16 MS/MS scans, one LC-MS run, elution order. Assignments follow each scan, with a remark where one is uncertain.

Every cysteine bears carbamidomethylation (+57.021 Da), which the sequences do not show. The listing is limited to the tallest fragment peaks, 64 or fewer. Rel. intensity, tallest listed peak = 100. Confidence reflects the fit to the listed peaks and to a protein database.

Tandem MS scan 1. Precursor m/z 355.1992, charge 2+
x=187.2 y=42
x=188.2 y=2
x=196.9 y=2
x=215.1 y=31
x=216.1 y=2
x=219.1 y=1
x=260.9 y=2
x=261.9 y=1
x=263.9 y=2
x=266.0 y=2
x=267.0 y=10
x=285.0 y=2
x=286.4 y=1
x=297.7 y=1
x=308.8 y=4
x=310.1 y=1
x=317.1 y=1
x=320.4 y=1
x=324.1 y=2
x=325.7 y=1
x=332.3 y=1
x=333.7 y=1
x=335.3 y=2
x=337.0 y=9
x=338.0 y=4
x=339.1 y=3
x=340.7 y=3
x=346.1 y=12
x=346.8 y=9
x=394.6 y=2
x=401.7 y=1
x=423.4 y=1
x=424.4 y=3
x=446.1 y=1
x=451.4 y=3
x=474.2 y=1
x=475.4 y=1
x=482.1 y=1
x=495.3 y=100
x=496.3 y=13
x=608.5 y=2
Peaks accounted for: none
Best candidate: unassigned

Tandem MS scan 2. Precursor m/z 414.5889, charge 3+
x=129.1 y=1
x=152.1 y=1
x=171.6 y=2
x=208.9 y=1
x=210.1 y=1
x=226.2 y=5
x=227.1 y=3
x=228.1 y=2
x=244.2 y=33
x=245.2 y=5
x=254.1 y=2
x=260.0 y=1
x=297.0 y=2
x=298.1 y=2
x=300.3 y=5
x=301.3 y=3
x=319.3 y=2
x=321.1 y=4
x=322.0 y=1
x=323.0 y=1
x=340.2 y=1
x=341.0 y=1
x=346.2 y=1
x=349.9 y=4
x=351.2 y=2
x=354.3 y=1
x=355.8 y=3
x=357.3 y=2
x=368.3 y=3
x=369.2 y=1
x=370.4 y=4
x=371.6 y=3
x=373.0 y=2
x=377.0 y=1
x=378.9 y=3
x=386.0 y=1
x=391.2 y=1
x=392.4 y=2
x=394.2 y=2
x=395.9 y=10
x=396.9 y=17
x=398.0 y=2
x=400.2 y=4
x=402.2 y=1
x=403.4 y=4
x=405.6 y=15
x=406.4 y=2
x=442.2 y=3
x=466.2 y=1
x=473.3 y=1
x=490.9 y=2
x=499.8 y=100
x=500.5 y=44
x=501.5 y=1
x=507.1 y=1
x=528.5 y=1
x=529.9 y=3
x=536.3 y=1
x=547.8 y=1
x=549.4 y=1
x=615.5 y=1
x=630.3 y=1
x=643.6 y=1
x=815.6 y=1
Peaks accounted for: none
Best candidate: no confident match

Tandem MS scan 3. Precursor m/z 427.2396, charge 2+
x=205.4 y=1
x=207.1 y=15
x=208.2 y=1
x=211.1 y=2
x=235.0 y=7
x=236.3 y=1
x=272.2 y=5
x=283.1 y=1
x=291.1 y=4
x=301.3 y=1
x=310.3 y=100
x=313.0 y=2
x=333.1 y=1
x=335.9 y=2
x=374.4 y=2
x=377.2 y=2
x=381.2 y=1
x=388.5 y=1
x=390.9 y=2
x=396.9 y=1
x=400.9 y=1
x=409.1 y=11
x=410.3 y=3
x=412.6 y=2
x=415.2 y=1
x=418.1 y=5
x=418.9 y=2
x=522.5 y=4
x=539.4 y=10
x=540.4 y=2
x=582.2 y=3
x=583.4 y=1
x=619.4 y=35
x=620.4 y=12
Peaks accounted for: 272.2 (y2+ +PR); 409.1 (y3+ +H); 619.4 (y5+ +PL); 310.3 (y5++); 235.0 (b2+ +SF); 582.2 (b5+ +PLH); 207.1 (a2+); 410.3 (y3+ isotope); 583.4 (b5+ isotope); 620.4 (y5+ isotope)
Best candidate: SFPLHPR
Match probability: 0.75
Other contenders: -

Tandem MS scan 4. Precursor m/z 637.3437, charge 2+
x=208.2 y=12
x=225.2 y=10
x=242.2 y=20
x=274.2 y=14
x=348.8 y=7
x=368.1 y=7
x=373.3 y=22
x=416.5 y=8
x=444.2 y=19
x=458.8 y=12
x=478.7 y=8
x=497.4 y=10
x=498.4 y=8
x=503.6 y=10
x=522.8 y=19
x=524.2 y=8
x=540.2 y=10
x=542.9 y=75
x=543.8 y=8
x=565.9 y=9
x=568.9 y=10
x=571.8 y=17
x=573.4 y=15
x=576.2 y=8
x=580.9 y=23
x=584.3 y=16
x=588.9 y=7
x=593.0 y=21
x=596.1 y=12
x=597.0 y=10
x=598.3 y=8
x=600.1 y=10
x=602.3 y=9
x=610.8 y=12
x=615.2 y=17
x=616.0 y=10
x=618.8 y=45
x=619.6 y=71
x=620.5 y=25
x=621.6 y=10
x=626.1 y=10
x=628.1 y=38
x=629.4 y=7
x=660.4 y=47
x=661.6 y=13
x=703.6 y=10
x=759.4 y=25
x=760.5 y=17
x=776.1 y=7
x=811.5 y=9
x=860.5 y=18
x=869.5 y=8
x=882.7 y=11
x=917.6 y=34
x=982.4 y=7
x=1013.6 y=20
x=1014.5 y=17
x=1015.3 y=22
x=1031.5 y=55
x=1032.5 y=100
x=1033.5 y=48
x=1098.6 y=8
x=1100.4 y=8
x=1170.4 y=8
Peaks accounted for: none
Best candidate: not identified

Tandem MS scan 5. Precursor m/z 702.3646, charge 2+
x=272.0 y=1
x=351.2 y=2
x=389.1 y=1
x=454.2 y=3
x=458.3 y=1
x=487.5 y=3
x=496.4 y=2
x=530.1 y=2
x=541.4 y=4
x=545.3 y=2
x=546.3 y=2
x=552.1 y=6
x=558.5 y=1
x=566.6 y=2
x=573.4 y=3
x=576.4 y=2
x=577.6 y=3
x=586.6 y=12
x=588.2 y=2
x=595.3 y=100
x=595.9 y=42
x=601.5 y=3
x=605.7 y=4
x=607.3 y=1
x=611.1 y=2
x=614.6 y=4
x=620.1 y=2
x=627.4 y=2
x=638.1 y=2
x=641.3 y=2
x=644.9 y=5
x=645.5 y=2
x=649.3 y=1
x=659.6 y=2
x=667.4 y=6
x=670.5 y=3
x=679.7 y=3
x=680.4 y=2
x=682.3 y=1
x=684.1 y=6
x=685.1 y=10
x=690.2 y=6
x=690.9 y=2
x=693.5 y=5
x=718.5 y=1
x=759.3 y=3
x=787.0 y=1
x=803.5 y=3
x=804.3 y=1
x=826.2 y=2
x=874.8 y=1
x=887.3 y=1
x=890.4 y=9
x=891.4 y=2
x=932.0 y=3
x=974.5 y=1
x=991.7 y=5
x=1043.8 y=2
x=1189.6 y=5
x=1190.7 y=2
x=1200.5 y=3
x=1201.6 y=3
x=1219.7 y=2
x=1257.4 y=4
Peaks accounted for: 454.2 (y4+); 541.4 (y5+ +S); 803.5 (y7+ +VY); 890.4 (y8+ +S); 991.7 (y9+ +T); 1189.6 (y11+ +PT); 595.3 (y11++); 644.9 (y12++ +V); 586.6 (y11-H2O++); 693.5 (precursor-H2O++); 804.3 (y7+ isotope); 891.4 (y8+ isotope); 1190.7 (y11+ isotope)
Best candidate: DVPTTSVYSGHLK
Match probability: 0.95
Other contenders: -
Precursor mass error: +3.8 ppm | Share of listed intensity explained: 48% | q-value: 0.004 | Protein: Plastid-encoded RNA polymerase subunit alpha (Tb10.61.1040, Q387X6) | Taxon: Trypanosoma brucei | Order taken from the database: P3-T4, V7-Y8, G10-K13

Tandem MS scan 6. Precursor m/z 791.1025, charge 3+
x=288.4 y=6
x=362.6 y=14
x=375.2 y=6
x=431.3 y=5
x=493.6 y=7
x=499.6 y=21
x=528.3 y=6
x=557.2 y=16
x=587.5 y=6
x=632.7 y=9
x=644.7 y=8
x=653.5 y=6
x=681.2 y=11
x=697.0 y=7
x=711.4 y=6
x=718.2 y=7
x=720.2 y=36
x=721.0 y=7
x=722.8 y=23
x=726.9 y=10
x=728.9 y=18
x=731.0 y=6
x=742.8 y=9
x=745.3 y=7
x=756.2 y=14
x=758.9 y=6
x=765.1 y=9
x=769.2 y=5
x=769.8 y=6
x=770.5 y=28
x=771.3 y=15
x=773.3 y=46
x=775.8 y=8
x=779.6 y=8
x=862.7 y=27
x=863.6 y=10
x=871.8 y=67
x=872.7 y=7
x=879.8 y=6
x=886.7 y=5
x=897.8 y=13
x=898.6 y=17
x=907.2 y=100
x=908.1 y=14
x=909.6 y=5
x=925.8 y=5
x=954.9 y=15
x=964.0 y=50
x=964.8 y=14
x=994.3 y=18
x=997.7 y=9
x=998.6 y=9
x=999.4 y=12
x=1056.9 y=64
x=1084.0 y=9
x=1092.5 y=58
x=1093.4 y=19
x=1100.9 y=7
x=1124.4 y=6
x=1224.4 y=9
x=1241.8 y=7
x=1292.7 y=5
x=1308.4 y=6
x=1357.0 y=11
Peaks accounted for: none
Best candidate: no reliable match

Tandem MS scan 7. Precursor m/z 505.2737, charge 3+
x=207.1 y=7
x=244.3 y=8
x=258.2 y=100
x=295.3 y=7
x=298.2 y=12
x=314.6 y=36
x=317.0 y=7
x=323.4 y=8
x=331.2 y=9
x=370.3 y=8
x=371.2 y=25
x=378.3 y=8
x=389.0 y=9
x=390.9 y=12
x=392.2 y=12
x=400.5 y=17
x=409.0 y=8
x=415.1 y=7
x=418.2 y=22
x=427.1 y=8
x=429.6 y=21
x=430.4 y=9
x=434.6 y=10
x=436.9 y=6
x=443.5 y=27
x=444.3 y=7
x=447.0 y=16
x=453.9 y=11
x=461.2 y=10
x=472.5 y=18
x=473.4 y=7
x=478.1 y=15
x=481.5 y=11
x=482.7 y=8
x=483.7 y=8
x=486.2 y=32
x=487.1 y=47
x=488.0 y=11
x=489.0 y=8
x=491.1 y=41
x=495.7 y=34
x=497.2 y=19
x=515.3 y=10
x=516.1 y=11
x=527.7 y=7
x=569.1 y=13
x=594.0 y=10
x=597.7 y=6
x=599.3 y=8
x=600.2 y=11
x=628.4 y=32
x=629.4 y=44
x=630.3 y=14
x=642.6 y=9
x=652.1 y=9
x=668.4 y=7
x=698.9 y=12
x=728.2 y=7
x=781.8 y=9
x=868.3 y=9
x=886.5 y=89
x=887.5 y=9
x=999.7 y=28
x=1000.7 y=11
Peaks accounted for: none
Best candidate: no peptide assigned

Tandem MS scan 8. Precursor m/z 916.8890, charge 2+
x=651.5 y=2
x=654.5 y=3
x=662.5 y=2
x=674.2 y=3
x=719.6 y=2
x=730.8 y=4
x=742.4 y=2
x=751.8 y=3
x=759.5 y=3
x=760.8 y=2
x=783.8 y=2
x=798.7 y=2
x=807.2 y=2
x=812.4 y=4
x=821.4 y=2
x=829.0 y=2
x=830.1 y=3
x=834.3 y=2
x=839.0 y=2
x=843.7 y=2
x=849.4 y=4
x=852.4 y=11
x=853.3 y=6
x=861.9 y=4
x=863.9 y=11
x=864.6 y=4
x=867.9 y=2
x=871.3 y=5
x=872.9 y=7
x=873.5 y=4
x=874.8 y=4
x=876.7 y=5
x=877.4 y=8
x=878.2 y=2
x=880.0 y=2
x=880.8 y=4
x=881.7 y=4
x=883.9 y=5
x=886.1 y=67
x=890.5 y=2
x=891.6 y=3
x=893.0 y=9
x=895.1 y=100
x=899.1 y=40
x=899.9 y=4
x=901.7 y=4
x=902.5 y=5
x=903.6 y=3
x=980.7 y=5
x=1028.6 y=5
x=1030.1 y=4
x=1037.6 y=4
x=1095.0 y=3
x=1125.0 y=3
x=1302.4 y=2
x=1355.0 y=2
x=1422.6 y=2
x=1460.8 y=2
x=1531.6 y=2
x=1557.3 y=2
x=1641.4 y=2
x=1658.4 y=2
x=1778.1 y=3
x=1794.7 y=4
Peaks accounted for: none
Best candidate: no reliable match

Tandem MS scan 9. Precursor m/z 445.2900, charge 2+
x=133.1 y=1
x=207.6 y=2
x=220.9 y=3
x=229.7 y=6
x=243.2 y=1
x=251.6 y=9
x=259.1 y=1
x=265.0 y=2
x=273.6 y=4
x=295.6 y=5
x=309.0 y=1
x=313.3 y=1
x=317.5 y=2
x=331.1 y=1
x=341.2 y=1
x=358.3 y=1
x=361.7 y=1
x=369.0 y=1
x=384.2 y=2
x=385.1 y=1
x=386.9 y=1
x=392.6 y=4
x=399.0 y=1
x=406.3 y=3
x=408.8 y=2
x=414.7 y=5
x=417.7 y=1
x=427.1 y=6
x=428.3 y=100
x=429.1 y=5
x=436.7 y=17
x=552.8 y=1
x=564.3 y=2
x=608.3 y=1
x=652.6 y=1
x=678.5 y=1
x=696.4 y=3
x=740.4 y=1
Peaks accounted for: none
Best candidate: not identified

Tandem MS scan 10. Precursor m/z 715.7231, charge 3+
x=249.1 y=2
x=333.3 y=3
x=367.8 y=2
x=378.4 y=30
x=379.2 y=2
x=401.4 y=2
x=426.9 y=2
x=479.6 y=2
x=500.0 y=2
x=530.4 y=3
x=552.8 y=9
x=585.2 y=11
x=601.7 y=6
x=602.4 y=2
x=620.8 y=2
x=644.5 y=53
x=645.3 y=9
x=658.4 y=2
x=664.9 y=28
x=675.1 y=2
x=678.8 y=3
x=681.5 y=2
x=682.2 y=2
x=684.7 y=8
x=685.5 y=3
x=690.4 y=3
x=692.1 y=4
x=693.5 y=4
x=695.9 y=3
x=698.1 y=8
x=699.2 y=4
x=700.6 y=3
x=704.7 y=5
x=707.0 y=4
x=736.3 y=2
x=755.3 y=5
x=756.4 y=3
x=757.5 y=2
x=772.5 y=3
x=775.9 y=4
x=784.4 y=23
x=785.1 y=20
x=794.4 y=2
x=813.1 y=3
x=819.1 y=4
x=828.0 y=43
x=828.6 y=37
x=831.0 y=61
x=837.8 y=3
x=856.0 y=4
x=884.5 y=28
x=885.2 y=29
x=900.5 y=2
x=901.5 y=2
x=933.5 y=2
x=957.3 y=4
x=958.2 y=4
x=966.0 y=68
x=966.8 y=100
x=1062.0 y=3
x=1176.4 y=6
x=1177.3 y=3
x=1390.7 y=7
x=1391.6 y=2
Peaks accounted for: 401.4 (y3+ +LLR); 530.4 (y4+ +E); 658.4 (y5+ +K); 500.0 (y8++ +KDP); 620.8 (y10++ +LE); 784.4 (y13++ +PDD); 828.0 (y14++ +S); 884.5 (y15++ +I); 966.0 (y16++ +Y); 644.5 (y16+++); 1390.7 (b12+); 695.9 (b12++); 772.5 (b7-H2O+); 378.4 (b3+ or y6++); 1391.6 (b12+ isotope)
Best candidate: TIYISPDDLEKDPKELLR
Match probability: 0.99
Other contenders: -
Precursor mass error: +5.1 ppm | Share of listed intensity explained: 38% | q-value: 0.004 | Protein: glutamine synthetase (Tb07.27E10.120, Q57ZJ2) | Taxon: Trypanosoma brucei | Order taken from the database: T1-I2, P6-D8, L9-E10, K11-D12, L16-R18

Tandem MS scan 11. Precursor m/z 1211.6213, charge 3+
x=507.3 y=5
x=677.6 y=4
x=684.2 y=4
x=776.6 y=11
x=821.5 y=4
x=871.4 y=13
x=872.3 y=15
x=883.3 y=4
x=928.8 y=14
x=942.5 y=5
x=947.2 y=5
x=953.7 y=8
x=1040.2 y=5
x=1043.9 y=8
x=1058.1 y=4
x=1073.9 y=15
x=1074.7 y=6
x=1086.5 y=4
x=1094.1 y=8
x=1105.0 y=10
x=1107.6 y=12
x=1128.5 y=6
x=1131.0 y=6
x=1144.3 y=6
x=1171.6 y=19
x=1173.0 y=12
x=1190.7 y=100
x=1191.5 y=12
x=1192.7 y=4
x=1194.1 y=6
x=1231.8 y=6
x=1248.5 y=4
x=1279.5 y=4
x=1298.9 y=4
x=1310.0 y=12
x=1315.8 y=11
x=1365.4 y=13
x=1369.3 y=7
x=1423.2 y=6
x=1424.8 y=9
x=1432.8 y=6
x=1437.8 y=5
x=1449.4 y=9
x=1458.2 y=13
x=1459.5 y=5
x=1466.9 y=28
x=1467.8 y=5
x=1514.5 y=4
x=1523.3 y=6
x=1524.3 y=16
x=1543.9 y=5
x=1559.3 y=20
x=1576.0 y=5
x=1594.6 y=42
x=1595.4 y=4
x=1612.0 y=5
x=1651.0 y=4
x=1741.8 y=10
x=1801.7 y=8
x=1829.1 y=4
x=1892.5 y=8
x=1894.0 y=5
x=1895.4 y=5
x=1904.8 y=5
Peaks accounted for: 677.6 (y5+); 776.6 (y6+ +V); 1073.9 (y9+ +PAE); 1315.8 (y11+ +EL); 1543.9 (y13+ +LD); 1741.8 (y15+ +PT); 871.4 (y15++); 1040.2 (y18++ +SSY); 1231.8 (y22++); 1310.0 (y23++ +R); 1423.2 (y25++ +VQ); 1466.9 (y26++ +S); 1523.3 (y27++ +I); 1594.6 (y29++ +AA); 1651.0 (y30++ +I); 1171.6 (b11+); 1514.5 (y27-H2O++); 1458.2 (y26-H2O++ or y26-NH3++)
Best candidate: ANM[Oxidation]IAAISVQRPGTQSSYPTLDELPAEVKECKI
Match probability: 0.99
Other contenders: -
Precursor mass error: +5.4 ppm | Share of listed intensity explained: 33% | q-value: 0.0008 | Protein: Ribokinase (Tb11.03.0090, Q387E8) | Taxon: Trypanosoma brucei | Order taken from the database: A1-M3, V9-Q10, P12-Q15, S16-Y18, P19-T20, L21-D22, E23-L24, P25-E27, K29-I33

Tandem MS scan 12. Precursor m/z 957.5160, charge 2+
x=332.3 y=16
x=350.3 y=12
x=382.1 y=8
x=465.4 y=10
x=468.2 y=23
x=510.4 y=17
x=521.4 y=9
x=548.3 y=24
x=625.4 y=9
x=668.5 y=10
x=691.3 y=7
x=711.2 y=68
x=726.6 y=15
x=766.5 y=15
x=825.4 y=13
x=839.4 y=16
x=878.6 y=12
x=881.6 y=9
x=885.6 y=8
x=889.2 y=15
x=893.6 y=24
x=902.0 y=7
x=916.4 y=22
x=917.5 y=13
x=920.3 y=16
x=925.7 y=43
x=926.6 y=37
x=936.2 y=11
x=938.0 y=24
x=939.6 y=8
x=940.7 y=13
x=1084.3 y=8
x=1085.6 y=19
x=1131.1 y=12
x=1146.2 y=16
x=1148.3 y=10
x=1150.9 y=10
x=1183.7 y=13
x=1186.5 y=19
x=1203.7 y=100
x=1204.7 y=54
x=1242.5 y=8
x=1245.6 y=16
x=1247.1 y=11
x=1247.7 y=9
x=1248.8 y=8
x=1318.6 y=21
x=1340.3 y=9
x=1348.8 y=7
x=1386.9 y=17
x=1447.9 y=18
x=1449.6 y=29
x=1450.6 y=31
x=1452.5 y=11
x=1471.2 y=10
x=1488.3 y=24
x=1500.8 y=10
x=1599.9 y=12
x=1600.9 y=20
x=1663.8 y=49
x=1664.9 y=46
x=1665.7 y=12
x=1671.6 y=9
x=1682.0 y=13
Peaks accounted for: 468.2 (y4+); 766.5 (y7+ +VAQ); 1203.7 (y11+); 1449.6 (y13+ +M[Oxidation]V); 1663.8 (y15+ +VD); 889.2 (y16++ +L); 350.3 (b3+ +HLV); 465.4 (b4+ +D); 711.2 (b6+ +M[Oxidation]V); 1148.3 (b10+); 1247.7 (b11+ +V); 1318.6 (b12+ +A); 1186.5 (y11-NH3+); 1204.7 (y11+ isotope); 1248.8 (b11+ isotope); 1450.6 (y13+ isotope); 1664.9 (y15+ isotope)
Best candidate: HLVDM[Oxidation]VPNLIVAQSFSK
Match probability: 0.99
Other contenders: -
Precursor mass error: +4.9 ppm | Share of listed intensity explained: 43% | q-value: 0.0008 | Protein: aspartate transaminase (Tb11.02.2740, Q385Q9) | Taxon: Trypanosoma brucei | Order taken from the database: M5-V6, P7-I10, S14-K17

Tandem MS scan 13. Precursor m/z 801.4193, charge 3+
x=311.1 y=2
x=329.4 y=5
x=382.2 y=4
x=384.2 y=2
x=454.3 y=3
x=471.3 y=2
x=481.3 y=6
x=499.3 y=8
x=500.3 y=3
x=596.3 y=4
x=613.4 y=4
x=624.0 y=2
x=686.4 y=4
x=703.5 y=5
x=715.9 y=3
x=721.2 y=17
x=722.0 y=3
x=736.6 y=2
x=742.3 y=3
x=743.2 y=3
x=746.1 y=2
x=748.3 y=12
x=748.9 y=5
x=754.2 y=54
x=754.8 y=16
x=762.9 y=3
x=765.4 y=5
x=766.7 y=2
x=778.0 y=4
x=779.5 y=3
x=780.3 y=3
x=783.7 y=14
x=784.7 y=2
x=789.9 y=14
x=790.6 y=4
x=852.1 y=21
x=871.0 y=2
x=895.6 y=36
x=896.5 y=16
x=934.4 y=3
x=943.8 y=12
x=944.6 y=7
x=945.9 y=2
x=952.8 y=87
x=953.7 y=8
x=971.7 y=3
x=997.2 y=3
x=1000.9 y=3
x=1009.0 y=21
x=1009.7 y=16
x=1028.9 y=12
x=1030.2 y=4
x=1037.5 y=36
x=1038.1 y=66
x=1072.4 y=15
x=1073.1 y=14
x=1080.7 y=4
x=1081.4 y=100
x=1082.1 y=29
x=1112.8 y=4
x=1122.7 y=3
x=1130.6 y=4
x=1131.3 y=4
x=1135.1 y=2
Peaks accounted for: 852.1 (y15++); 895.6 (y16++ +S); 952.8 (y17++ +N); 1009.0 (y18++ +L); 1037.5 (y19++ +G); 1081.4 (y20++ +S); 721.2 (y20+++); 1130.6 (y21++ +V); 754.2 (y21+++); 613.4 (b7+); 971.7 (b19++); 748.3 (y21-H2O+++); 311.1 (b4-H2O+); 481.3 (b6-H2O+); 596.3 (b7-NH3+); 1028.9 (b20++ or y19-H2O++); 1072.4 (y20-H2O++ or y20-NH3++)
Best candidate: AAVSGLNSTNVEYVSQAIHNVTK
Match probability: 0.90
Other contenders: -
Precursor mass error: +5.1 ppm | Share of listed intensity explained: 57% | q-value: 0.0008 | Protein: aspartate transaminase (Tb11.02.2740, Q385Q9) | Taxon: Trypanosoma brucei | Order taken from the database: T9-H19, N20-K23

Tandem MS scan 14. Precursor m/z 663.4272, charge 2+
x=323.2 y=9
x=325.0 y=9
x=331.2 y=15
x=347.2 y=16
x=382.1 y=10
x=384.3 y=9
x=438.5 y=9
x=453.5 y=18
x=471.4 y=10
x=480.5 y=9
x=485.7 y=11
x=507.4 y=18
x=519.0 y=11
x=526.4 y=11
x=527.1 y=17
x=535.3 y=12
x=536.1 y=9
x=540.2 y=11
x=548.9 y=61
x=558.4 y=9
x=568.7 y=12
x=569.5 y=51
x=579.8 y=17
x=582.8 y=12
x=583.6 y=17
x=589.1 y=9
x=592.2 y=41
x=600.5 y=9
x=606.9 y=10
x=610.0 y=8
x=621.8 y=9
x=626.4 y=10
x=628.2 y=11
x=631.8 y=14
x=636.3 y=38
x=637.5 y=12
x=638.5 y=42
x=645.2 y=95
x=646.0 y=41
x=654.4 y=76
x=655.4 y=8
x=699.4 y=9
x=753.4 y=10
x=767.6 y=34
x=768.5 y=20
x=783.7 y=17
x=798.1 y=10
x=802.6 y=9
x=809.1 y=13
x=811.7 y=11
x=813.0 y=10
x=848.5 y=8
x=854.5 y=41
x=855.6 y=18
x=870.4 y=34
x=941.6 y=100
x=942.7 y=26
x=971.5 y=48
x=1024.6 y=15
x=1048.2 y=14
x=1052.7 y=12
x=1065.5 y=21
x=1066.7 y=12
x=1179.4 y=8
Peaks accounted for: 347.2 (y3+ +TVK); 870.4 (y8+); 971.5 (y9+ +T); 753.4 (b8+); 1024.6 (y10-H2O+); 848.5 (b9-H2O+); 654.4 (precursor-H2O++)
Best candidate: VALATSLPLLTVK
Match probability: 0.65
Other contenders: -

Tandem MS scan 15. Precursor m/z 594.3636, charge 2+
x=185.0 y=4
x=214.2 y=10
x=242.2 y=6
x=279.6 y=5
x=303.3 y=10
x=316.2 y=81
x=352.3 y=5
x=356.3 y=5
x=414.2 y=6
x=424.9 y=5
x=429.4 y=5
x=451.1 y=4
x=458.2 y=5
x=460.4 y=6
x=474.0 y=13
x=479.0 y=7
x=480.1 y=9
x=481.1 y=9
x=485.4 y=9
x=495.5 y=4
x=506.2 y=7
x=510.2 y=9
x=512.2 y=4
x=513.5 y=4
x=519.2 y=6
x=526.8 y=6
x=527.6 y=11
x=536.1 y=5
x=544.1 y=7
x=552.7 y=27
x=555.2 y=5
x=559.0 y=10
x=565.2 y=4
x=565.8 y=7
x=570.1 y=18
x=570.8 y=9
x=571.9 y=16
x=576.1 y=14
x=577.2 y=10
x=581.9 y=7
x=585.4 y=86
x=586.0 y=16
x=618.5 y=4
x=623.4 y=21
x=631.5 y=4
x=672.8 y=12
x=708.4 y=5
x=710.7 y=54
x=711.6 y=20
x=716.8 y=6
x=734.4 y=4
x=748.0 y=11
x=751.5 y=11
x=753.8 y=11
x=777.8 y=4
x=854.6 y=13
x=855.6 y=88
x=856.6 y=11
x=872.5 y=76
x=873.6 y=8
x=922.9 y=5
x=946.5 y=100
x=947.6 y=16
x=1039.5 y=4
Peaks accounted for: 316.2 (y3+ +PSL); 429.4 (y4+ +L); 623.4 (y6+ +HG); 946.5 (y9+ +PIL); 474.0 (y9++); 242.2 (b2+ +QI); 565.2 (b5+ +PIL); 872.5 (b8+ +HGL); 485.4 (b9++ +P); 303.3 (y6-H2O++); 854.6 (b8-H2O+); 1039.5 (b10-NH3+); 214.2 (a2+); 585.4 (precursor-H2O++); 873.6 (b8+ isotope); 947.6 (y9+ isotope)
Best candidate: QIPILHGLPSL
Match probability: 0.55
Other contenders: -

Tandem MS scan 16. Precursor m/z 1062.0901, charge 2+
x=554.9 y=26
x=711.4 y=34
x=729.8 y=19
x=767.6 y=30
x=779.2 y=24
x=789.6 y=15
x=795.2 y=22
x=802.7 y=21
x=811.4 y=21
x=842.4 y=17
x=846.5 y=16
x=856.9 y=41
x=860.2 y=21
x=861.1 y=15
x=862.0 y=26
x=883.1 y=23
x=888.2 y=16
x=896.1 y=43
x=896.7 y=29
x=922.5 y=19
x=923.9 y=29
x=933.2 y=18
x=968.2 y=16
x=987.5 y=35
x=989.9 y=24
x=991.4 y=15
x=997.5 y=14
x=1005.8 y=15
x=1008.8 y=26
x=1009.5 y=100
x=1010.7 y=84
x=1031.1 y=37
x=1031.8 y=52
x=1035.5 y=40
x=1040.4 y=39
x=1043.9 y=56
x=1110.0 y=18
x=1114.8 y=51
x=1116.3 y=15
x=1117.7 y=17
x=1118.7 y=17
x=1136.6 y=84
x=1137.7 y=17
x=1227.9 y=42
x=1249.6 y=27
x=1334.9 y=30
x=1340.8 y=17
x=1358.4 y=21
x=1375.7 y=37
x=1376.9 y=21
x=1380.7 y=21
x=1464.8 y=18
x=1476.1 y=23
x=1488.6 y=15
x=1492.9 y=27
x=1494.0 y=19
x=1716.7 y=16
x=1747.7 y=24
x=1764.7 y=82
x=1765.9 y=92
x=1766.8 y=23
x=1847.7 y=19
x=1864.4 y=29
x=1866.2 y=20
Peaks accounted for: none
Best candidate: no confident match

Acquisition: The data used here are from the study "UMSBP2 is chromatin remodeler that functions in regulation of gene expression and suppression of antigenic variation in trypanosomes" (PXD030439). Sampled organism(s): Trypanosoma brucei. The study examines whether the Trypanosoma brucei zinc-finger protein UMSBP2 acts as a chromatin remodeler. Proteins binding UMSBP2 were captured from cell lysate on an affinity column carrying UMSBP2, eluted with high salt, separated by SDS-PAGE, and gel bands were identified by LC-MS/MS. Cell lysate passed over TbUMSBP2 affinity column; high-salt eluates separated by SDS-PAGE, bands excised and trypsin-digested; peptides analysed by LC-MS/MS on LTQ Orbitrap. The peptides result from digestion with trypsin. Peptides were fragmented with CID and the spectra were recorded on LTQ Orbitrap. Expect fragment mass errors of up to 0.5 m/z.